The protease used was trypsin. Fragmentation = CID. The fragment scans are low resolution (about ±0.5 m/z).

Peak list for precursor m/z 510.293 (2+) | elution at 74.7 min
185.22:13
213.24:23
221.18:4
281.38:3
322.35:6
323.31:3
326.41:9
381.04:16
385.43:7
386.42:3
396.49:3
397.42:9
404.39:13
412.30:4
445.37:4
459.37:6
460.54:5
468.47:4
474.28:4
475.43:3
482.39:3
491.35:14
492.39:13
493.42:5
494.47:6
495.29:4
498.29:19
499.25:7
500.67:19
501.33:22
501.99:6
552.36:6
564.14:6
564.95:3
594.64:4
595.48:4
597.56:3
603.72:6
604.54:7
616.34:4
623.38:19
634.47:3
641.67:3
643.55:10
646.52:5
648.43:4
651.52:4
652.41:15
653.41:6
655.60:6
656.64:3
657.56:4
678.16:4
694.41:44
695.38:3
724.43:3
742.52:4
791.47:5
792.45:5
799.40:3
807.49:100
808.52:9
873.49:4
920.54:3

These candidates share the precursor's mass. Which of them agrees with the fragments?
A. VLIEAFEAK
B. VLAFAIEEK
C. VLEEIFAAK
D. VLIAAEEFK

D
Match counts for b and y ions: 10 for A, 7 for B, 7 for C and 13 for D.

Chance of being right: 99%
Explained peaks:
mz,ion
185.22,a(2)
213.24,b(2)
326.41,b(3)
397.42,b(4)
404.39,y(7)^2
468.47,b(5)
501.33,parent-H2O^2
552.36,y(4)
597.56,b(6)
623.38,y(5)
694.41,y(6)
695.38,y(6) isotope
807.49,y(7)
808.52,y(7) isotope
873.49,b(8)
920.54,y(8)